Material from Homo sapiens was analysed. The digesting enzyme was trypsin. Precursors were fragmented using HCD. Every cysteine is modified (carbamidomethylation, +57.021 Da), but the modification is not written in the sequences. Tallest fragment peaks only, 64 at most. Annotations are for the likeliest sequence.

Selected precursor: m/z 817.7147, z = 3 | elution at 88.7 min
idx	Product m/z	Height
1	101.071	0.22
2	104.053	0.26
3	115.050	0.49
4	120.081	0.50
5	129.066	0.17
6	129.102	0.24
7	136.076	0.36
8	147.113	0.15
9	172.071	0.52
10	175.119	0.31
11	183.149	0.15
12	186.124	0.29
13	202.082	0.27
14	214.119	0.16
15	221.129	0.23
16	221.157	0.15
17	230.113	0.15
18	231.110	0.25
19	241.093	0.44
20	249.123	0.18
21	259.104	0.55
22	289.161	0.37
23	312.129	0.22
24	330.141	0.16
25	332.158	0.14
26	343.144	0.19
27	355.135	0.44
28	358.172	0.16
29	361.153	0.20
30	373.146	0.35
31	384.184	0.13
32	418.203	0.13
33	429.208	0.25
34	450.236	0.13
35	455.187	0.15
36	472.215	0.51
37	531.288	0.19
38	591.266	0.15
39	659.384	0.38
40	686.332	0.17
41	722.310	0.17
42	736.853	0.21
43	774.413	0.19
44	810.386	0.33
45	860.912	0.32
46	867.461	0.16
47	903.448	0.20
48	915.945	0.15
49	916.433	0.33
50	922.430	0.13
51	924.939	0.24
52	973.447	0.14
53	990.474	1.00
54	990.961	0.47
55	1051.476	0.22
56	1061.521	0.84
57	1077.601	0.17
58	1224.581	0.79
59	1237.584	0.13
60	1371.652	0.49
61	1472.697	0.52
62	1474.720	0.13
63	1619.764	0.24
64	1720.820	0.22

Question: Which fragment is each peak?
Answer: [(990.474, "y8"), (1061.521, "y9"), (1224.581, "y10"), (259.104, "b3"), (172.071, "b2"), (1472.697, "y12"), (472.215, "b5"), (120.081, "immonium F"), (1371.652, "y11"), (115.050, "b1"), (241.093, "b3-18"), (355.135, "b4-18"), (659.384, "y5"), (289.161, "y2"), (136.076, "immonium Y"), (373.146, "b4"), (916.433, "y15-17^2"), (810.386, "y13^2"), (860.912, "y14^2"), (175.119, "y1"), (186.124, "internal NV-28"), (202.082, "internal SN"), (104.053, "immonium M"), (231.110, "a3"), (1619.764, "y13"), (924.939, "y15^2"), (221.129, "internal TF-28"), (101.071, "immonium Q"), (1720.820, "y14"), (736.853, "y12^2"), (903.448, "y7"), (361.153, "internal MQT"), (774.413, "y6"), (531.288, "y4"), (343.144, "internal MQT-18"), (249.123, "internal TF"), (686.332, "y11^2"), (358.172, "internal GSNV"), (214.119, "internal NV"), (455.187, "b5-17"), (915.945, "y15-18^2"), (230.113, "internal QT"), (973.447, "y8-17"), (418.203, "y3")]

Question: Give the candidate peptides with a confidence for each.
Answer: [Carbamyl]-AGSNVMQTFTFYASEDKLENR
Probability correct: 99%

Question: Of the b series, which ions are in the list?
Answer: b1, b2, b3, b4 and b5.

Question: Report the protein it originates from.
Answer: Betaine--homocysteine S-methyltransferase 1 (BHMT, Q93088), residues 66 to 86.

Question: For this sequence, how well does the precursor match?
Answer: The theoretical m/z is 817.7130, which gives an error of +2.1 ppm.

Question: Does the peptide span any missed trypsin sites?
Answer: Missed sites: 1, after K17.